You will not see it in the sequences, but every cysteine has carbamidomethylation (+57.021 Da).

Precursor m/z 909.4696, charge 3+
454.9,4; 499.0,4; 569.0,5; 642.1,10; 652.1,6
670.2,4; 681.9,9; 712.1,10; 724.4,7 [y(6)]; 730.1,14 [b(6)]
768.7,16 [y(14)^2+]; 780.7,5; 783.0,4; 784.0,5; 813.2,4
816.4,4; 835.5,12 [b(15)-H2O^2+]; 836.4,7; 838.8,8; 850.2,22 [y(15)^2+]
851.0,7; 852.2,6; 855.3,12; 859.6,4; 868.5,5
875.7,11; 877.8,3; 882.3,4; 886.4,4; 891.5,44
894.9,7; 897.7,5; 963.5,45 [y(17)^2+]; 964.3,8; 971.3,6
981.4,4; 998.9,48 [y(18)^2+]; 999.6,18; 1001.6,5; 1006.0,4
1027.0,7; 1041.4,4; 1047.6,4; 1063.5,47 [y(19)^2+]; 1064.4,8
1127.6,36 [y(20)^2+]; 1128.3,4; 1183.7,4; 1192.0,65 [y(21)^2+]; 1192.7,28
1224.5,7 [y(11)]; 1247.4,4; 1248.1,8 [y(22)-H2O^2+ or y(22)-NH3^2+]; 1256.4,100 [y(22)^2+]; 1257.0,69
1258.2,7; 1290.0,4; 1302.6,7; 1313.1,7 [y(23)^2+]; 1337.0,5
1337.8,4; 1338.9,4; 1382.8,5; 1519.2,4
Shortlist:
* TLEEQEAIIYAQLGQLSDAYSKQK	99%
Monoisotopic mass: 2725.3810 Da
Error: +2.2 ppm
Cleavages seen: 11 of 23
Protein match: Malate dehydrogenase (Oxaloacetate-decarboxylating) (C8U37_1296, A0A2T5I980)
Species: Trichococcus patagoniensis
Precursor neutral mass: 2725.387 Da
Order not fixed by the main ion series: A11-L13, G14-D18, A19-K24

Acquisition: Taxon: Trichococcus patagoniensis. Sample details: strain: DSM 18806T; material: cells; treatment: growth at 30 °C; extract: French press lysate, in-gel tryptic digest; fraction: gel slice b. Enzyme: trypsin. The peptide ions were fragmented by CID; the mass spectrometer was LTQ Orbitrap. The fragment scans are low resolution (about ±0.5 m/z).